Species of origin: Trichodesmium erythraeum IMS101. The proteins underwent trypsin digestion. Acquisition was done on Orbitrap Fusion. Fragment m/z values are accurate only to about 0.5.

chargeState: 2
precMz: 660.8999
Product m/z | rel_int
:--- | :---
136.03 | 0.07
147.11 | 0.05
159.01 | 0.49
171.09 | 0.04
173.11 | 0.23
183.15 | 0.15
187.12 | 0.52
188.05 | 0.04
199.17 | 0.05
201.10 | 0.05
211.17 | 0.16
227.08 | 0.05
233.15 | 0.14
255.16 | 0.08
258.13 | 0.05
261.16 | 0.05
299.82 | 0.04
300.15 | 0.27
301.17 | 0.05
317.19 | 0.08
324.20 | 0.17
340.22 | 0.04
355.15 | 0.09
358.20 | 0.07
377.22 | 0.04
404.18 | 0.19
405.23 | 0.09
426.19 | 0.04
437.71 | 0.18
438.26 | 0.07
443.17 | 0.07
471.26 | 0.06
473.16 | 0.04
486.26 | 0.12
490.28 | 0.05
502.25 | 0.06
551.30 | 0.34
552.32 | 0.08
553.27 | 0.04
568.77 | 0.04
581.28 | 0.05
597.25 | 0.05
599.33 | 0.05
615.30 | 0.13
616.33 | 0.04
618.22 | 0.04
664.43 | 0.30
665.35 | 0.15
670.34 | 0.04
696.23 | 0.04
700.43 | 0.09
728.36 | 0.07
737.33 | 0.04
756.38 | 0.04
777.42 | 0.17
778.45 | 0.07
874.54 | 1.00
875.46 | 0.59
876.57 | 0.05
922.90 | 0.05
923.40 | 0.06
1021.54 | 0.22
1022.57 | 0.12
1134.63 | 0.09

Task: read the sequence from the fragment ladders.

The precursor is at m/z 660.8999, its charge is 2+, and its neutral mass is 1319.785 Da.

Start at 19.018 (water plus a proton) and follow the y series from the C-terminus:
y1 147.11: +128.09 = K/Q
y3 317.19: +170.08 = a gap, perhaps A + V, or G + L/I
y4 404.18: +86.99 = S
y5 551.30: +147.12 = F
y6 664.43: +113.13 = L/I
y7 777.42: +112.99 = L/I
y8 874.54: +97.12 = P
y9 1021.54: +147.00 = F
y10 1134.63: +113.09 = L/I
Whole peptide (MH+) minus the last y ion: 186.16 = a gap, perhaps W, or A + D, or E + G, or S + V

Here is the b series, read from the N-terminus and starting from a proton (1.007):
b ion 187.12: +186.11 = a gap, perhaps W, or A + D, or E + G, or S + V
b ion 300.15: +113.03 = L/I

These steps get as far as (186.11 Da)LFPLLFS(170.08 Da)(K/Q), leaving the gaps open. Leu and Ile weigh the same, so both are written L.

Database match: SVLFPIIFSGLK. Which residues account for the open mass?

The gap of 186.11 is SV, calculated 186.100.
The gap of 170.08 is GL, calculated 170.106.
The peptide's calculated mass is 1319.785 Da.

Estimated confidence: 0.99
Matched peaks: y1+ at 147.11; a2+ at 159.01; b2+ at 187.12; b3+ at 300.15; y3+ at 317.19; y4+ at 404.18; y8++ at 437.71; y5+ at 551.30; y5+ isotope at 552.32; y6+ at 664.43; y6+ isotope at 665.35; y7+ at 777.42; y7+ isotope at 778.45; y8+ at 874.54; y8+ isotope at 875.46; y9+ at 1021.54; y9+ isotope at 1022.57; y10+ at 1134.63